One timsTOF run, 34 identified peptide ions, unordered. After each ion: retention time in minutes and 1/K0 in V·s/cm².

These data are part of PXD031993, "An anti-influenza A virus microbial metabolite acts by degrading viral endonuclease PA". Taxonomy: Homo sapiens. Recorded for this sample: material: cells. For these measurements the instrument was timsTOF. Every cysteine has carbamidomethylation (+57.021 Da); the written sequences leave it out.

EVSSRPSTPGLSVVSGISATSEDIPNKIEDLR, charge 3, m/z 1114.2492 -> 1/K0 1.119, RT 67.0 min
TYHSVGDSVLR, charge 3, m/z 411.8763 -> 1/K0 0.767, RT 19.5 min
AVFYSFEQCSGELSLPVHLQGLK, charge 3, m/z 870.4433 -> 1/K0 1.119, RT 78.6 min
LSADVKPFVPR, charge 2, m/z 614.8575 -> 1/K0 0.951, RT 36.5 min
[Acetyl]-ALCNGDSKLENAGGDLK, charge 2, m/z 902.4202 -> 1/K0 1.134, RT 40.1 min
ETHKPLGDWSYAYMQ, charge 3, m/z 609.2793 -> 1/K0 0.829, RT 49.6 min
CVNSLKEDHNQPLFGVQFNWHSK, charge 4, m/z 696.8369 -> 1/K0 0.959, RT 51.9 min
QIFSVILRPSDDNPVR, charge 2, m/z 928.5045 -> 1/K0 1.157, RT 58.1 min
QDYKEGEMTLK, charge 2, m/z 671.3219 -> 1/K0 0.980, RT 18.3 min
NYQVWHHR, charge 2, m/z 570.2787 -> 1/K0 0.900, RT 10.3 min
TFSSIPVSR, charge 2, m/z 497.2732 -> 1/K0 0.840, RT 30.5 min
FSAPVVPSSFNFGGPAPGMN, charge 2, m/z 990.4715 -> 1/K0 1.145, RT 81.8 min
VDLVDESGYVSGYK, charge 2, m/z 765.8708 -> 1/K0 1.039, RT 46.9 min
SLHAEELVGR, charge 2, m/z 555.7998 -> 1/K0 0.885, RT 21.7 min
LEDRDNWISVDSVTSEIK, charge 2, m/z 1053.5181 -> 1/K0 1.202, RT 59.8 min
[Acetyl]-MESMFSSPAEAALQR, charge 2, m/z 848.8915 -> 1/K0 1.117, RT 78.5 min
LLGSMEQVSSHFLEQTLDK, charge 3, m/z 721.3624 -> 1/K0 0.903, RT 73.6 min
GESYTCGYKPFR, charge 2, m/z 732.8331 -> 1/K0 1.012, RT 25.3 min
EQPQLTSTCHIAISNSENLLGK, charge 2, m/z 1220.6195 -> 1/K0 1.298, RT 50.7 min
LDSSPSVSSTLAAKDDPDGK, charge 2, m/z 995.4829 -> 1/K0 1.162, RT 26.1 min
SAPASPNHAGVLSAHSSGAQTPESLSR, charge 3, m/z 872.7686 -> 1/K0 1.028, RT 22.7 min
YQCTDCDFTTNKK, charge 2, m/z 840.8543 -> 1/K0 1.060, RT 12.3 min
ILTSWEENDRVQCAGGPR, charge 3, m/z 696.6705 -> 1/K0 0.903, RT 34.1 min
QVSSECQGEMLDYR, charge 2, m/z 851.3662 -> 1/K0 1.057, RT 31.2 min
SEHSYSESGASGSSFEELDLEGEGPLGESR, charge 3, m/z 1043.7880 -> 1/K0 1.033, RT 56.3 min
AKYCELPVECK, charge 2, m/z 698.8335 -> 1/K0 0.982, RT 22.4 min
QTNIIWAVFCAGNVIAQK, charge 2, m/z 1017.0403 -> 1/K0 1.209, RT 88.3 min
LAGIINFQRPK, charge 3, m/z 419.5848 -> 1/K0 0.772, RT 41.4 min
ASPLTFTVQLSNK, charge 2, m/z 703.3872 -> 1/K0 1.001, RT 58.6 min
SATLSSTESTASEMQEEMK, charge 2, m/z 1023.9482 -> 1/K0 1.170, RT 39.5 min
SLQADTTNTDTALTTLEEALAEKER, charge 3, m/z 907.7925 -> 1/K0 1.091, RT 76.7 min
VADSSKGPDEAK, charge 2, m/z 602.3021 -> 1/K0 0.922, RT 6.5 min
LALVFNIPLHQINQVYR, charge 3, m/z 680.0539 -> 1/K0 0.872, RT 78.7 min
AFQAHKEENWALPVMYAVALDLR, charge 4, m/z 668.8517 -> 1/K0 0.959, RT 83.0 min